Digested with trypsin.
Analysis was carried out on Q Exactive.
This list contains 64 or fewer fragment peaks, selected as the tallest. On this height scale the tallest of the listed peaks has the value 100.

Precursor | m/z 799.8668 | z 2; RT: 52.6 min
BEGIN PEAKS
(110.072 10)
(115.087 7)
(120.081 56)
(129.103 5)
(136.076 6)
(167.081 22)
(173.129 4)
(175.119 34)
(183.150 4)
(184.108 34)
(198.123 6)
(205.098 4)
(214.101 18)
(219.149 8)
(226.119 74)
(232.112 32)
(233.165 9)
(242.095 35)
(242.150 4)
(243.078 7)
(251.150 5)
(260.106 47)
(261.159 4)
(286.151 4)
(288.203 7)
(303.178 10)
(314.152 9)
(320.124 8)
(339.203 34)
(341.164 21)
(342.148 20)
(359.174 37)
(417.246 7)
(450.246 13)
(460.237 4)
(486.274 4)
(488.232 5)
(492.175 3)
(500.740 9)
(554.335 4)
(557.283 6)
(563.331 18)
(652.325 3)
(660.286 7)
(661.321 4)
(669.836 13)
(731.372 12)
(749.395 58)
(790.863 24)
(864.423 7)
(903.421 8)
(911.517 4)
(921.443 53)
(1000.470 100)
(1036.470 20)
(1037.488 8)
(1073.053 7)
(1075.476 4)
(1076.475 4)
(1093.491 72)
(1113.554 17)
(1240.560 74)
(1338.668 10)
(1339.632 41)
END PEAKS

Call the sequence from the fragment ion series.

The uncharged mass of the precursor at m/z 799.8668 (2+) is 1597.719 Da.

y-ion ladder, read starting at the C-terminus, from H2O plus a proton (19.018):
y1 175.119: +156.101 = R
y2 303.178: +128.059 = Q
y3 450.246: +147.068 = F
y4 563.331: +113.085 = L/I
y? 749.395: +186.064 = tentatively W, or A + D, or E + G, order unknown
y? 864.423: +115.028 = D
y? 921.443: +57.020 = G
y? 1036.470: +115.027 = D
y? 1093.491: +57.021 = G
y? 1240.560: +147.069 = F
y? 1339.632: +99.072 = V
From the end of the y ladder to the whole peptide (MH+): 259.09 = tentatively C(+57.02) + V, or M + Q, order unknown

The b ions, taken from the N-terminus, build up from a proton (1.007):
b2 260.106: +259.099 = tentatively C(+57.02) + V, or M + Q, order unknown
b3 359.174: +99.068 = V

These steps get as far as [gap 259.099]VFGDGD[gap 186.064]LFQR, leaving the gaps open. L = Leu or Ile.

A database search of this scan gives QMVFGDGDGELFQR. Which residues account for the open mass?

- QM: calculated 259.099, observed 259.099
- GE: calculated 186.064, observed 186.064
The peptide's calculated mass is 1597.719 Da.

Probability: 99%
Annotation:
1240.560: y11
1093.491: y10
749.395: y6
120.081: imm(F)
921.443: y8
260.106: b2
1339.632: y12
359.174: b3
242.095: b2-H2O
175.119: y1
232.112: a2
790.863: precursor-H2O++
341.164: b3-H2O
342.148: b3-NH3
1036.470: y9
563.331: y4
450.246: y3
303.178: y2
233.165: LF-CO internal
320.124: FGD internal
243.078: b2-NH3
864.423: y7
660.286: b6-H2O
488.232: b4-H2O
205.098: FG internal
261.159: LF internal
1076.475: y10-H2O isotope
1075.476: y10-H2O
286.151: y2-NH3